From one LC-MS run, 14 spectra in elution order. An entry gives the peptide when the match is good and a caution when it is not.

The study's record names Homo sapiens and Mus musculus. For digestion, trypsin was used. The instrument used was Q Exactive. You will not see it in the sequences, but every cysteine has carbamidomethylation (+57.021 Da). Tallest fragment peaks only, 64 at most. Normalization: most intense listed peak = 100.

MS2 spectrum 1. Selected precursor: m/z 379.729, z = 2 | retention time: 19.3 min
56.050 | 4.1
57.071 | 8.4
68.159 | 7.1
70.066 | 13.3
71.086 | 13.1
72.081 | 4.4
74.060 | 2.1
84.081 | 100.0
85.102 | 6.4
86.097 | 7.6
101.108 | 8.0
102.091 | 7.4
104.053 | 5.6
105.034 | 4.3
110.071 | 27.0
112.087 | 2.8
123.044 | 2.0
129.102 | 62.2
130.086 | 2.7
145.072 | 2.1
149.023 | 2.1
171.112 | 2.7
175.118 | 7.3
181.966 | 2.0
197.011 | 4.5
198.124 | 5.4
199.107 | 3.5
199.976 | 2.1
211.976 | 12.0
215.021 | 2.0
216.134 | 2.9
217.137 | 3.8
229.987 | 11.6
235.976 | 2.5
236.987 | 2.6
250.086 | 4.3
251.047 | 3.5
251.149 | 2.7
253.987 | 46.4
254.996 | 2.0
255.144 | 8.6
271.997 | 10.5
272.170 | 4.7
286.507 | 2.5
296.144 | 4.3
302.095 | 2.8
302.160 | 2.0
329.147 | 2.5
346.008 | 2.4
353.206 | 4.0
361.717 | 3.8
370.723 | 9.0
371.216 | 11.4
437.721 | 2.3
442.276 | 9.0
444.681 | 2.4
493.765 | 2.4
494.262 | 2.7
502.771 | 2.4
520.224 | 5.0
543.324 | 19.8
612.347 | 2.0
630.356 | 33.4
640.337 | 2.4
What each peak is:
y1 +R 175.118
y2 +P 272.170
y4 +GI 442.276
y5 +T 543.324
y6 +S 630.356
b2 +KS 216.134
y2-NH3 255.144
y6-H2O 612.347
b2-H2O 198.124
b2-NH3 199.107
a1 101.108
precursor-H2O++ 370.723
precursor-NH3++ 371.216
imm. P 70.066
imm. T 74.060
imm. K-NH3 84.081
imm. L/I 86.097
imm. R-NH3 112.087
Top hit: KSTGIPR (good)

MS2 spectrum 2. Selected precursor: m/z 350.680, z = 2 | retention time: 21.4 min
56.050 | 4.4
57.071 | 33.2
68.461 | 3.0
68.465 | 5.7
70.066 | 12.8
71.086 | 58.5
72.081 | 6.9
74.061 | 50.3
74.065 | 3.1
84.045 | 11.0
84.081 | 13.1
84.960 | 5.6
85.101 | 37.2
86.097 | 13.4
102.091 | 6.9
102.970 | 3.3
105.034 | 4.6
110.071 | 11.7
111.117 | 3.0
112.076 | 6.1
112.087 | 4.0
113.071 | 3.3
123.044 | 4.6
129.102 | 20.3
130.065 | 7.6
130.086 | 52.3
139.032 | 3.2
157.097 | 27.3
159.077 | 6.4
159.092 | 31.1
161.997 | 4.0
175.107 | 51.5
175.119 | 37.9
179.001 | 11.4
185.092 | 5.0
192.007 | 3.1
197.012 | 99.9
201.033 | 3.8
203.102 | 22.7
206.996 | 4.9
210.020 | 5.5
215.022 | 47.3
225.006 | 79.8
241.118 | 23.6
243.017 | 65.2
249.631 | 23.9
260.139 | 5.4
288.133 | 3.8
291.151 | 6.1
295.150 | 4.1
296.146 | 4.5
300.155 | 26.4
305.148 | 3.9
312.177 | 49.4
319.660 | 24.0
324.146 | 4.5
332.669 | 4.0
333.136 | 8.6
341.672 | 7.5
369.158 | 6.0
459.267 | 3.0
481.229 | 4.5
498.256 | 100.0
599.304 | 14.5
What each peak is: none
Top hit: unknown

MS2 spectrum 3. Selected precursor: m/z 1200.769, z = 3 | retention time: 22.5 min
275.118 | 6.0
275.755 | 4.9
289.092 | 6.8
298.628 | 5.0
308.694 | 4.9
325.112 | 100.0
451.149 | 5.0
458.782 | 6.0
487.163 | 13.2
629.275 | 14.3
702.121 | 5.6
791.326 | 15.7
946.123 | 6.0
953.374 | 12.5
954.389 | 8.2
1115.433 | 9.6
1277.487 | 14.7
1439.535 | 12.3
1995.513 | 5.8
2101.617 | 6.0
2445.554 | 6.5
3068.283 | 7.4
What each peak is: none
Top hit: none found

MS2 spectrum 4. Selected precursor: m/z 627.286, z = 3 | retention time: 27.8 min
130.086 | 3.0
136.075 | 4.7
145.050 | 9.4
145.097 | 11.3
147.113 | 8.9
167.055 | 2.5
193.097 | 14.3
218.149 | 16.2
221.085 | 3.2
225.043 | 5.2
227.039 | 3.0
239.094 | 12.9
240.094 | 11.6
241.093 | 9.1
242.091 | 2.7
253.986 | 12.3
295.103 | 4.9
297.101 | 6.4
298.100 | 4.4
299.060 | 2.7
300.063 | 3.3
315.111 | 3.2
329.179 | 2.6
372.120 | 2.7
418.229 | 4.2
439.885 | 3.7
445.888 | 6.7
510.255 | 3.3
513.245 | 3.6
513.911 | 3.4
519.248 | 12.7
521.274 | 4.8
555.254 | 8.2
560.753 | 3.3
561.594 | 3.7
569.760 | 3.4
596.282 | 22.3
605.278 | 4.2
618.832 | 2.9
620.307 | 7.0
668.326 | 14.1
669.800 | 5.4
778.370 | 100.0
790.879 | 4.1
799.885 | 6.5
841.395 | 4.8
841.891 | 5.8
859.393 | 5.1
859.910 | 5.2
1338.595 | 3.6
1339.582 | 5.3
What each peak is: none
Top hit: not identified

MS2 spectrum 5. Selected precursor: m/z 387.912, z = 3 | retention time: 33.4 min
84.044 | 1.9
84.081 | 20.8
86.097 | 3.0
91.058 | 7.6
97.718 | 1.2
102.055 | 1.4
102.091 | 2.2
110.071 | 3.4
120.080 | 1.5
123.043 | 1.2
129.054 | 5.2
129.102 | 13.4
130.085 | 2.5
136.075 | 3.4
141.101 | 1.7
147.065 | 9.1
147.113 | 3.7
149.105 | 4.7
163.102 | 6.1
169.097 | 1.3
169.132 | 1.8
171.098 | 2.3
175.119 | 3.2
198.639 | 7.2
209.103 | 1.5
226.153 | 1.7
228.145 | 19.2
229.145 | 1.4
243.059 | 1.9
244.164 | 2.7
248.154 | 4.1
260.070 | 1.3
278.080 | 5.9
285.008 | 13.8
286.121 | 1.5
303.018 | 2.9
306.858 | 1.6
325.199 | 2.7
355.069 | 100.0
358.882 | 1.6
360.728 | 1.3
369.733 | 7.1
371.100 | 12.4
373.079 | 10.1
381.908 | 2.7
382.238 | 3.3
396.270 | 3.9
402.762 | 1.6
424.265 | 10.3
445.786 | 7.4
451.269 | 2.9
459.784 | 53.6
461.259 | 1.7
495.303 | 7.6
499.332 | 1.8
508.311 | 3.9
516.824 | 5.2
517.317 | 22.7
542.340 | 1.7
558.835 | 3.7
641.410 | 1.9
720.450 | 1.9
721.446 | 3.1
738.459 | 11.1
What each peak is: none
Top hit: unidentified

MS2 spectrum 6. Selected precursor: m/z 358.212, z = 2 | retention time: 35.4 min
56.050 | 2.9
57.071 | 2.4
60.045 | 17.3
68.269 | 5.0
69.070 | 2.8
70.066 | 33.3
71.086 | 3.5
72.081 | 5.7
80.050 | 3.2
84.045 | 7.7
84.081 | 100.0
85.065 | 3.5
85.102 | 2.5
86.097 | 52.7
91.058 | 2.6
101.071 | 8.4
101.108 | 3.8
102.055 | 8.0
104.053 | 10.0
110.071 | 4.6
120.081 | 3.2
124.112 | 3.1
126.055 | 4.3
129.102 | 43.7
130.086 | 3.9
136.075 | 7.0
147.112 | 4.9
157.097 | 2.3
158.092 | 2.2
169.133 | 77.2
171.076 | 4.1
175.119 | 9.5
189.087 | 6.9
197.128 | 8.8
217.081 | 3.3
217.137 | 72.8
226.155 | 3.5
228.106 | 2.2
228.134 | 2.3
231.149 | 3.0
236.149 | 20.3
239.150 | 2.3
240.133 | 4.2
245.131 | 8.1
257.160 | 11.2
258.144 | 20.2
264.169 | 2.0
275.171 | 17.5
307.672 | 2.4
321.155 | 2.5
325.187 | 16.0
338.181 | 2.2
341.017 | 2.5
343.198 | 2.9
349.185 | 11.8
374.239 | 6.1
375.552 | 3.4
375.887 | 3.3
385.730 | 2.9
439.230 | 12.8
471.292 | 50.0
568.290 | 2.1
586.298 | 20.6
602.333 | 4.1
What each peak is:
y1 +K 147.112
y3 +AG 275.171
y5 +VP 471.292
y5++ 236.149
y6 +M 602.333
b2 +LM 245.131
y1-H2O 129.102
y1-NH3 130.086
y3-H2O 257.160
y3-NH3 258.144
a2 217.137
int. VPAG 325.187
imm. P 70.066
imm. V 72.081
imm. K-NH3 84.081
imm. L/I 86.097
imm. K 101.108
imm. M 104.053
Top hit: LMVPAGK (speculative); LMPVAGK (speculative)

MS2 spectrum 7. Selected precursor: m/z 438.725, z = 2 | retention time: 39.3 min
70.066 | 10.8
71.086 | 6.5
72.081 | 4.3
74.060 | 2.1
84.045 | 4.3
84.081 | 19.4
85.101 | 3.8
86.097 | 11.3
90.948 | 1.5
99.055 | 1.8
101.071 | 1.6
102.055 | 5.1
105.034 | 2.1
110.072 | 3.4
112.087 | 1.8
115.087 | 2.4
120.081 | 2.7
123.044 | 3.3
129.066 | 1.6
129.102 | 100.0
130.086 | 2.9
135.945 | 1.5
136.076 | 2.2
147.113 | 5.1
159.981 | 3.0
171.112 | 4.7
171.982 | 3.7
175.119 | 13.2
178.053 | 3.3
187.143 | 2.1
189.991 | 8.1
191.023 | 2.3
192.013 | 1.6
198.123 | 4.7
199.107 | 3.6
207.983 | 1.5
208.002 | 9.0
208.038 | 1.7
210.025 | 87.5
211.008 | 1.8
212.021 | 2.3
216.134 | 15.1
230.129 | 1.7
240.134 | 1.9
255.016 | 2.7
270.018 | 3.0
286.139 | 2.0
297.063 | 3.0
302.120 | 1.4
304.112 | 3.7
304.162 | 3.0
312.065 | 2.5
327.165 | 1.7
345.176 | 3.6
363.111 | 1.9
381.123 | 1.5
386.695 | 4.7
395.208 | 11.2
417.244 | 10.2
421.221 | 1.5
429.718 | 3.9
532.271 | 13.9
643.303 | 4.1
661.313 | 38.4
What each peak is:
y1 +K 147.113
y4 +EQQ 532.271
y5 +E 661.313
y6++ +K 395.208
b2 +SK 216.134
b3 +E 345.176
y1-H2O 129.102
y1-NH3 130.086
y5-H2O 643.303
y6-NH3++ 386.695
b2-H2O 198.123
b2-NH3 199.107
b3-H2O 327.165
precursor-H2O++ 429.718
imm. E-H2O 84.045
imm. K-NH3 84.081
imm. Q 101.071
imm. E 102.055
Top hit: SKEEQQK (tentative)

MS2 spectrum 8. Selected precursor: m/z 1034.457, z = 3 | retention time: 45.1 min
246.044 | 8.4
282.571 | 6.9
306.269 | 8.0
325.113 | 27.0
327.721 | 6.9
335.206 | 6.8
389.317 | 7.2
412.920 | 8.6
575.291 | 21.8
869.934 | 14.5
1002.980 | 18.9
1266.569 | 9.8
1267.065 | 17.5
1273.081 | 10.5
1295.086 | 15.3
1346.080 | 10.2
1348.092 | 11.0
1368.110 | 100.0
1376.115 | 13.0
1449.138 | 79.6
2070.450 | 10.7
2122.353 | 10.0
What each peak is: none
Top hit: no peptide assigned

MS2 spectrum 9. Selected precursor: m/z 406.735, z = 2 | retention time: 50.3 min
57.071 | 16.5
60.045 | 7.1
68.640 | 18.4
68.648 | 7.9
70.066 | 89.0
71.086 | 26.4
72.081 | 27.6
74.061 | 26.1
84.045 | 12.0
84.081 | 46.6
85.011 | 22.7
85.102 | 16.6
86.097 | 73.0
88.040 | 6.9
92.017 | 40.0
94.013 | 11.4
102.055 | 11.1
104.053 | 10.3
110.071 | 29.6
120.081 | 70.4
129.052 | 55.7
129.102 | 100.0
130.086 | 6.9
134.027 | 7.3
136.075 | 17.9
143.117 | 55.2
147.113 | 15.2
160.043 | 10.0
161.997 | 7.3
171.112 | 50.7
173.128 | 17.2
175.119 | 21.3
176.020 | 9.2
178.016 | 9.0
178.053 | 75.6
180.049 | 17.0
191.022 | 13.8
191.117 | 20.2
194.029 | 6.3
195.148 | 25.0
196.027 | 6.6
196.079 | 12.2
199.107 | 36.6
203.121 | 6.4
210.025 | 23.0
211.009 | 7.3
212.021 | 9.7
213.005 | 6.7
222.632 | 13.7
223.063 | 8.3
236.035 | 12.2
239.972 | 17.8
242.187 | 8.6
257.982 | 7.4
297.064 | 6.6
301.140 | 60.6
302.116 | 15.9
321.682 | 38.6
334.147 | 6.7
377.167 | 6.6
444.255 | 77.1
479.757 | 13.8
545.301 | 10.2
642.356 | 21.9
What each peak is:
y1 +R 175.119
y4 +PTA 444.255
y4++ 222.632
y5 +T 545.301
y6 +P 642.356
y6++ 321.682
b2 +GL 171.112
a2 143.117
imm. P 70.066
imm. T 74.061
imm. L/I 86.097
Top hit: GLPTPTAR (tentative)

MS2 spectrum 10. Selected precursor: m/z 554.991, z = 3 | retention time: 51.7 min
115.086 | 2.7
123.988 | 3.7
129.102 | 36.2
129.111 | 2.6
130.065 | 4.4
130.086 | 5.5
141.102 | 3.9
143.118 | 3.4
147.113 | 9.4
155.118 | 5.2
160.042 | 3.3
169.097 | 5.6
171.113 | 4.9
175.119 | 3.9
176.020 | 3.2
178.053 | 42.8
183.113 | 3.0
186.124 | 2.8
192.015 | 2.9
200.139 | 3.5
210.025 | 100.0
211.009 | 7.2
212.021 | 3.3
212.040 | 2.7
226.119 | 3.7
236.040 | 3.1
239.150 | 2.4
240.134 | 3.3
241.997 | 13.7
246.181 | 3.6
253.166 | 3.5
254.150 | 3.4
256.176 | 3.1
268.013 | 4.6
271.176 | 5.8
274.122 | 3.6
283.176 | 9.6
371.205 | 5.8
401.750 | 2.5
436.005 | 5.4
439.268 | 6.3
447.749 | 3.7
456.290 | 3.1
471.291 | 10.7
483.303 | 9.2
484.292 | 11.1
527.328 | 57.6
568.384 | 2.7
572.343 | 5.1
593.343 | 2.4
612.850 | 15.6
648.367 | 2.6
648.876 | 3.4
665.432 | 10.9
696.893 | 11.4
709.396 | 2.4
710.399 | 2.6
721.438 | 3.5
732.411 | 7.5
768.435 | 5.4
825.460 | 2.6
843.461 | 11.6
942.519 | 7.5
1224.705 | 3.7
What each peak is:
y1 +K 147.113
y2 +V 246.181
y4 +PQ 471.291
y5 +T 572.343
y8 +GDV 843.461
y9 +V 942.519
y12 +PGK 1224.705
y12++ 612.850
y13++ +A 648.367
y14++ +P 696.893
y15++ +A 732.411
b2 +KA 200.139
b3 +A 271.176
b5 +PA 439.268
b7 +PG 593.343
b8 +K 721.438
b15++ 709.396
y1-H2O 129.102
y1-NH3 130.086
y7-H2O 768.435
y8-H2O 825.460
b2-NH3 183.113
b3-H2O 253.166
b3-NH3 254.150
b9-H2O++ 401.750
int. APG 226.119
int. AAP 240.134
int. PGK 283.176
Top hit: KAAPAPGKVGDVTPQVK (firm)

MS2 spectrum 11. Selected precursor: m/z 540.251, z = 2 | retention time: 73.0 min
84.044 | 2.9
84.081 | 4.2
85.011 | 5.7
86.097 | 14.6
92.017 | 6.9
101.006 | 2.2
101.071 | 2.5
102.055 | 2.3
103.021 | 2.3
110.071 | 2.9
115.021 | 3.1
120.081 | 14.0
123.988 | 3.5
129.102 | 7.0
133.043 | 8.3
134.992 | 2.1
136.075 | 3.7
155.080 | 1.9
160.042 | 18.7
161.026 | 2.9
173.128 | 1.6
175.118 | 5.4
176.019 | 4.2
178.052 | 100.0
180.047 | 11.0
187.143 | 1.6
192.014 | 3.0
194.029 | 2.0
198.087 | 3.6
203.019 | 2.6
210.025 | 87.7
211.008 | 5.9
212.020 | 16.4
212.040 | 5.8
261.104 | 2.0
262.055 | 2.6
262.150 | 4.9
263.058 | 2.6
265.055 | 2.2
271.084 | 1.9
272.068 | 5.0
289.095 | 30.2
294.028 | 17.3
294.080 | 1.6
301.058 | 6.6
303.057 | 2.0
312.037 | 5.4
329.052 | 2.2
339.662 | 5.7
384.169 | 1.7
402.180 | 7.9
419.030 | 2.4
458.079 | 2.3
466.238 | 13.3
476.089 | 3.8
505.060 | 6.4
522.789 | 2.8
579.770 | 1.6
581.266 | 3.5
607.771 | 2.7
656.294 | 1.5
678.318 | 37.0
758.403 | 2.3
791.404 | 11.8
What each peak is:
y1 +R 175.118
y4 +GSF 466.238
y5 +D 581.266
y6 +P 678.318
y6++ 339.662
y7 +L 791.404
b2 +CQ 289.095
b3 +L 402.180
b2-H2O 271.084
b2-NH3 272.068
b3-H2O 384.169
a1 133.043
a2 261.104
imm. Q-NH3 84.044
imm. L/I 86.097
imm. Q 101.071
imm. F 120.081
Top hit: CQLPDGSFR (good)

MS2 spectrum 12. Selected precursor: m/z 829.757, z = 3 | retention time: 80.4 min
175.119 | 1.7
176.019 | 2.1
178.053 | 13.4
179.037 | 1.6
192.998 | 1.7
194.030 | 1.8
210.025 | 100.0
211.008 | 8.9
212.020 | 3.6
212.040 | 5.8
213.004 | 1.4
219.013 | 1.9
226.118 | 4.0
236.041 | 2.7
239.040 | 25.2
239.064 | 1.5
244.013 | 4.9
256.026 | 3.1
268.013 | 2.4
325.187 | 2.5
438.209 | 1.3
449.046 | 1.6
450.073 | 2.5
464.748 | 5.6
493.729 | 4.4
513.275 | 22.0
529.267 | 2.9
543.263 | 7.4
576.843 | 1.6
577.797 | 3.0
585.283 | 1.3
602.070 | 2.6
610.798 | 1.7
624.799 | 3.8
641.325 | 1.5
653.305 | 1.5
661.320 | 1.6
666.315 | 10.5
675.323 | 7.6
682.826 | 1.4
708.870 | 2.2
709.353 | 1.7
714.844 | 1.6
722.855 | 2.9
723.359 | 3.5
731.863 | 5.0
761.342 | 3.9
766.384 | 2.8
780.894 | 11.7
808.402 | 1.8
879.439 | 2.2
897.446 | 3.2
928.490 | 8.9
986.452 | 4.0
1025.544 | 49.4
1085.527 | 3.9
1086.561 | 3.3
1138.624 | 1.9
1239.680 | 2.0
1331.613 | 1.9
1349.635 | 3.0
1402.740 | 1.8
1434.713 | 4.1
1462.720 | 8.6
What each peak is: none
Top hit: no reliable match

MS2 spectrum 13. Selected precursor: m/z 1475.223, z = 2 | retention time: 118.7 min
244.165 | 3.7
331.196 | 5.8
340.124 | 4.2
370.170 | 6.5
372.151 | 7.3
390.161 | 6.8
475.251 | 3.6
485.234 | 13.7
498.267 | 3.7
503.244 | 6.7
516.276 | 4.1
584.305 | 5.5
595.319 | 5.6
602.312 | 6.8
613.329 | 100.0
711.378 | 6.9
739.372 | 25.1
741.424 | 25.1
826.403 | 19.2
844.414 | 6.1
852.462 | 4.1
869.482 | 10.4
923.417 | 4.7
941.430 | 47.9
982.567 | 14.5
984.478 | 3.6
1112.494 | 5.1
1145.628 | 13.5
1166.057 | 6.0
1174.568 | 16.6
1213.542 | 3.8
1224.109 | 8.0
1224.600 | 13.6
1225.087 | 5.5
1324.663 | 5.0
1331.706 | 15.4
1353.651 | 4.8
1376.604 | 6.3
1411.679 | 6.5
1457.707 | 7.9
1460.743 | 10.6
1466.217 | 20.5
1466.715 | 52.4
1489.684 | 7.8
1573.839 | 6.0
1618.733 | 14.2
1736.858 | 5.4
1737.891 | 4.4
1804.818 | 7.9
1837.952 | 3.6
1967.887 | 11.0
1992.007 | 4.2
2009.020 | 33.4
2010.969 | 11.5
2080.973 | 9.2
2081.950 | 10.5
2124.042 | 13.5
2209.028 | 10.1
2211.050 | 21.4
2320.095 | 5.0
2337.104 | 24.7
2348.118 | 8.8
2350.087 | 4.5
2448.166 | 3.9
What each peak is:
y2 +PK 244.165
y3 +S 331.196
y5 +GQ 516.276
y6 +P 613.329
y7 +K 741.424
y8 +Q 869.482
y9 +L 982.567
y10 +Y 1145.628
y11 +W 1331.706
y12 +E 1460.743
y13 +L 1573.839
y15 +TY 1837.952
y17 +GN 2009.020
b4 390.161
b5 +I 503.244
b6 +V 602.312
b7 +H 739.372
b8 +S 826.403
y5-H2O 498.267
y6-H2O 595.319
y8-NH3 852.462
b4-H2O 372.151
b5-H2O 485.234
b6-H2O 584.305
b9-NH3 923.417
a5 475.251
a7 711.378
precursor-NH3++ 1466.217
int. PGQS 370.170
precursor-NH3++ 13C 1466.715
Top hit: SSQSIVHSNGNTYLEWYLQKPGQSPK isolated at M+1 (good)

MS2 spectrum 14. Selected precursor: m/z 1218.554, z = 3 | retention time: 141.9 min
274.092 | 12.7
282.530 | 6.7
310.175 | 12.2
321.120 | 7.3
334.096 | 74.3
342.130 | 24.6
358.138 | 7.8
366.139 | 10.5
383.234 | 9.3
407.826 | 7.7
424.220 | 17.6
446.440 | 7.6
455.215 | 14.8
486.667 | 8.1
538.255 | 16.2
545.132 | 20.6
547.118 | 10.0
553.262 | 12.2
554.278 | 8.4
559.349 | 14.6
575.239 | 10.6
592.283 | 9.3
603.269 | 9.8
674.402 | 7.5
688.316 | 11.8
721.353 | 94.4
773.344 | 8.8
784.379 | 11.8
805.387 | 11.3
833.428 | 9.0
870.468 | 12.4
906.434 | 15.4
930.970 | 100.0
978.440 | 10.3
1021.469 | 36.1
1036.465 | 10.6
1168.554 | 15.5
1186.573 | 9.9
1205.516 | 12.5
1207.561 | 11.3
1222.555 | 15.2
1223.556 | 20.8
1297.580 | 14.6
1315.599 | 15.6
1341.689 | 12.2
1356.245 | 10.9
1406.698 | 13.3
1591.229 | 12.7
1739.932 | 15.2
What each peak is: none
Top hit: unknown